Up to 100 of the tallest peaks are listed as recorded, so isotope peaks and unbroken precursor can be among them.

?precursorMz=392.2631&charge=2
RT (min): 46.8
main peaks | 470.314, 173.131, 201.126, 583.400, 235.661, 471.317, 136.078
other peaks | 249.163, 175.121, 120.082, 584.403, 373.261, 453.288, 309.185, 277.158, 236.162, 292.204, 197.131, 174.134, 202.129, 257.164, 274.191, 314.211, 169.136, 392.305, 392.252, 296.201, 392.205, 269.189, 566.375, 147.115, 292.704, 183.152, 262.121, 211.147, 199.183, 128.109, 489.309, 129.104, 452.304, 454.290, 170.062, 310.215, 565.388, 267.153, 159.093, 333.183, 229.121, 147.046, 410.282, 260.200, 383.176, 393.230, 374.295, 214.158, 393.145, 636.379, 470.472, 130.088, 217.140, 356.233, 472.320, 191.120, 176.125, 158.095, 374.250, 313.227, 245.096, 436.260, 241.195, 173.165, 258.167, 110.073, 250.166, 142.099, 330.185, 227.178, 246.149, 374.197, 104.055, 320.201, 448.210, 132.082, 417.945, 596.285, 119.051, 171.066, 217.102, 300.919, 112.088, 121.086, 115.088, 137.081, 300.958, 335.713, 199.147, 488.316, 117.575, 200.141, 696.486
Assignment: SLLPVVR - near certain
PTMs: none
Chemical formula: C36H66N10O9
Precursor mass error: +13.0 ppm
Bonds covered: 6 of 6
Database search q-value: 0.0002
Protein match: COG1399 protein in cluster with ribosomal protein L32p, Firmicutes subfamily (C122C_0995, A0A9Q3SZ88)
Protein's organism: Leuconostoc gasicomitatum
Observed mass: 782.512 Da
Annotation: 112.088 immonium R-NH3, 158.095 y1-NH3, 169.136 internal PV-CO, 173.131 a2, 174.134 a2 isotope, 175.121 y1, 176.125 y1 isotope, 183.152 internal LP-CO, 197.131 internal PV, 199.147 internal VV, 199.183 internal LL-CO, 201.126 b2, 202.129 b2 isotope, 211.147 internal LP, 227.178 internal LL, 235.661 y4 2+, 236.162 y4 2+ isotope, 257.164 y2-NH3, 258.167 y2-NH3 isotope, 274.191 y2, 292.204 y5 2+, 292.704 y5 2+ isotope, 296.201 b3-H2O, 310.215 internal LPV, 314.211 b3, 356.233 y3-NH3, 373.261 y3, 452.304 y4-H2O, 453.288 y4-NH3, 454.290 y4-NH3 isotope, 470.314 y4, 471.317 y4 isotope, 472.320 y4 2nd isotope, 566.375 y5-NH3, 583.400 y5, 584.403 y5 isotope, 696.486 y6

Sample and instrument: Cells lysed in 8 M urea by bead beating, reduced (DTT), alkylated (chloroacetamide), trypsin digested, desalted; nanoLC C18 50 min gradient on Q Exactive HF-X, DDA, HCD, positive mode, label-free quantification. Sample conditions: material: bacterial cells; medium: meat simulation medium; time: exponential growth phase. The digestion used trypsin. Mass spectrometer Q Exactive HF-X, fragmentation HCD.